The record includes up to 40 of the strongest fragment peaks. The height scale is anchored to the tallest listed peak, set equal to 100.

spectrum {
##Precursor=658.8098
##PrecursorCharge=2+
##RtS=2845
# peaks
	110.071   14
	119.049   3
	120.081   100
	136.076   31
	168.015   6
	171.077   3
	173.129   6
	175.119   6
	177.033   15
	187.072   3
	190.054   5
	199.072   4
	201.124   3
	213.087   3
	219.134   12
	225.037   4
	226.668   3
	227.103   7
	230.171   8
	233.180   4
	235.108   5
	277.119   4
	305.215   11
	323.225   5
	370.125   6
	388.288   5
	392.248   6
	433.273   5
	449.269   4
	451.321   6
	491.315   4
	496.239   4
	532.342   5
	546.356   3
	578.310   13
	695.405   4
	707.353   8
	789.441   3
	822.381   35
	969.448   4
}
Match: (+304.21)-SGEEDFESL
Confidence: 99%
Calculated mass: 1315.6104 Da
Measured neutral mass: 1315.605 Da
Fragment assignments:
120.081 immonium F
187.072 internal GE
201.124 y2-H2O
219.134 y2
277.119 internal FE
305.215 tag ion
392.248 b1
449.269 b2
578.310 b3
707.353 b4
822.381 b5
969.448 b6

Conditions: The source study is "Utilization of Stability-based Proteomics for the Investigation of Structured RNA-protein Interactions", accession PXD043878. Sample from Homo sapiens. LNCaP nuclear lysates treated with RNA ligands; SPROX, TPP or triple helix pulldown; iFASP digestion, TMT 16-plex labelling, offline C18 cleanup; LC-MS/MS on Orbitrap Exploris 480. Sample conditions: strain: LNCaP; material: nuclear lysate. The proteins were cleaved with trypsin. Spectra were recorded on Orbitrap Exploris 480 using HCD fragmentation.